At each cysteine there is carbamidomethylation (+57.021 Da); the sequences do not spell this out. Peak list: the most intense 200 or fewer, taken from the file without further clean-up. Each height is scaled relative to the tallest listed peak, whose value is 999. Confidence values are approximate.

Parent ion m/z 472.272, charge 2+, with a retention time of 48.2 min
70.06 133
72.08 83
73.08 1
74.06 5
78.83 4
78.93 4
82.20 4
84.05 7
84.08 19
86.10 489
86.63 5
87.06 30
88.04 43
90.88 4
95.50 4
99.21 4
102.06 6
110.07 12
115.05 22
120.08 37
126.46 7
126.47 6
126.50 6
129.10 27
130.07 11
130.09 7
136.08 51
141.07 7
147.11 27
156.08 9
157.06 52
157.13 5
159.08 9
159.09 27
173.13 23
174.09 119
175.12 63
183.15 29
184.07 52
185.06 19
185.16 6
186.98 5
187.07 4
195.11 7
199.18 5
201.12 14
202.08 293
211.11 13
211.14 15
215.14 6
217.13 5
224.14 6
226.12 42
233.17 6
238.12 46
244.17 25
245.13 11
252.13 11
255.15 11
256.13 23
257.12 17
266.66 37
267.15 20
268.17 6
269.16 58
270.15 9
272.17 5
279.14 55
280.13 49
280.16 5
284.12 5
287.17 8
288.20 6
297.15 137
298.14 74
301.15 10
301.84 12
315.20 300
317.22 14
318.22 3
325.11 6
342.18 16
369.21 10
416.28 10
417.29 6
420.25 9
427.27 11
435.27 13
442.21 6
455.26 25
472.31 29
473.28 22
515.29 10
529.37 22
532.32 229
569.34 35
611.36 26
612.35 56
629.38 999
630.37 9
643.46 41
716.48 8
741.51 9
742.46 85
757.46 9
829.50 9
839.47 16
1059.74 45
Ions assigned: 175.12 -> y(1) | 288.20 -> y(2) | 435.27 -> y(3) | 532.32 -> y(4) | 266.66 -> y(4) 2+ | 629.38 -> y(5) | 742.46 -> y(6) | 829.50 -> y(7) | 202.08 -> b(2) | 515.29 -> y(4)-NH3 | 612.35 -> y(5)-NH3 | 184.07 -> b(2)-H2O | 185.06 -> b(2)-NH3 | 297.15 -> b(3)-H2O | 298.14 -> b(3)-NH3 | 87.06 -> a(1) | 174.09 -> a(2) | 287.17 -> a(3) | 173.13 -> int SL-CO | 183.15 -> int LP-CO | 195.11 -> int PP | 201.12 -> int SL | 211.14 -> int LP | 217.13 -> int PF-CO | 245.13 -> int PF | 342.18 -> int PPF | 455.26 -> int LPPF | 70.06 -> imm(P) | 86.10 -> imm(L/I) | 120.08 -> imm(F)
Interpretation: NSLPPFIR
Confidence: high, 99%
Modified residues: none; Elemental formula: C44H70N12O11; Calculated monoisotopic mass: 942.5287 Da; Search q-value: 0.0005; Protein's organism: Sordaria macrospora; Precursor neutral mass: 942.529 Da

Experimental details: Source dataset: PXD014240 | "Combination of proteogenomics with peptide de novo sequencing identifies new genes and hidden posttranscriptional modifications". Sample origin: Sordaria macrospora. Cleavage enzyme: trypsin.